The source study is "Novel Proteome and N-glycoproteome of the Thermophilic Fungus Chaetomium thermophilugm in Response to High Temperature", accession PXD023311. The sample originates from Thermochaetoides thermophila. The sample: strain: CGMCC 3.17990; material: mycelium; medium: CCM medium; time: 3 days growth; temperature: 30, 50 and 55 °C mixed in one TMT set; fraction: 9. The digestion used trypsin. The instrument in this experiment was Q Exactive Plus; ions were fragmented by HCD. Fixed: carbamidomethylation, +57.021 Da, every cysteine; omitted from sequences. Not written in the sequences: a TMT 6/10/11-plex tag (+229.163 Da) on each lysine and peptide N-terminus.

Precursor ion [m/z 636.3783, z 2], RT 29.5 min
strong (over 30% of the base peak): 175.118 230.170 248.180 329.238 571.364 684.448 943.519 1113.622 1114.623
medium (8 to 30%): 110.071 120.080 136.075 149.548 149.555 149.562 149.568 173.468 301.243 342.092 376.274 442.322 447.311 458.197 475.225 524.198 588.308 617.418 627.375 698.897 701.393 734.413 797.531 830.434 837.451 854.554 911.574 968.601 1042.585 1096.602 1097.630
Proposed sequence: VLELLGGGER, 0.99
Modified residues: only the fixed ones
Monoisotopic mass: 1270.7448 Da
Mass error: -2.2 ppm
Backbone bonds with an ion: 9 of 9
Protein match: Tetratricopeptide repeat domain-containing protein (CTHT_0031070, G0S484)
Species: Chaetomium thermophilum
Observed mass: 1270.742 Da
Order taken from the database: none
Labelled peaks: y9 at 943.519; cleaved tag at 230.170; y1 at 175.118; b4 at 684.448; b1 at 329.238; b3 at 571.364; b5 at 797.531; y8 at 830.434; y7 at 701.393; a1 at 301.243; b9 at 1097.630; b6 at 854.554; y6 at 588.308; b2 at 442.322; prec-H2O^2+ at 627.375; y5-NH3 at 458.197; y5 at 475.225; b7 at 911.574; b8 at 968.601